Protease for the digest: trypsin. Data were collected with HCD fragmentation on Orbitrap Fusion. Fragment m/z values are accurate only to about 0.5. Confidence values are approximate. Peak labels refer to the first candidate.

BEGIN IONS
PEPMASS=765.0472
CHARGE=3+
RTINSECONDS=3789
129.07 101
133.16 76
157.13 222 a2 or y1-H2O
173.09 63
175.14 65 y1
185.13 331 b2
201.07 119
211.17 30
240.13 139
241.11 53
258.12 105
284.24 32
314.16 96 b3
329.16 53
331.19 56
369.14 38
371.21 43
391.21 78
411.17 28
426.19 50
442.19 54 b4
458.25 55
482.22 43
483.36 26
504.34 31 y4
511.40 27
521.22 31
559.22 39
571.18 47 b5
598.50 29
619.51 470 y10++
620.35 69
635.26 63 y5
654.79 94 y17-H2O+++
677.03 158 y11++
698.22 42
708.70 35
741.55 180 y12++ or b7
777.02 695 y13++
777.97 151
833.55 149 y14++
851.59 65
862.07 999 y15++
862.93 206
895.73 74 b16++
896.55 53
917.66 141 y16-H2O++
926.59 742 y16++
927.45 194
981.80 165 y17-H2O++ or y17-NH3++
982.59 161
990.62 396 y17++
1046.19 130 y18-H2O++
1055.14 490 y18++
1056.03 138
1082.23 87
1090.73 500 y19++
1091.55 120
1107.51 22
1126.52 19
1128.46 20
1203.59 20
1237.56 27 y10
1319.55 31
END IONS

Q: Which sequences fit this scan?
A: IAEQEGIAEDGYRLIMNTNR [secure, 99%]

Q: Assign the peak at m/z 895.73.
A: Ion b16++ is the peak at m/z 895.73: the first 16 residues (IAEQEGIAEDGYRLIM), charge 2+.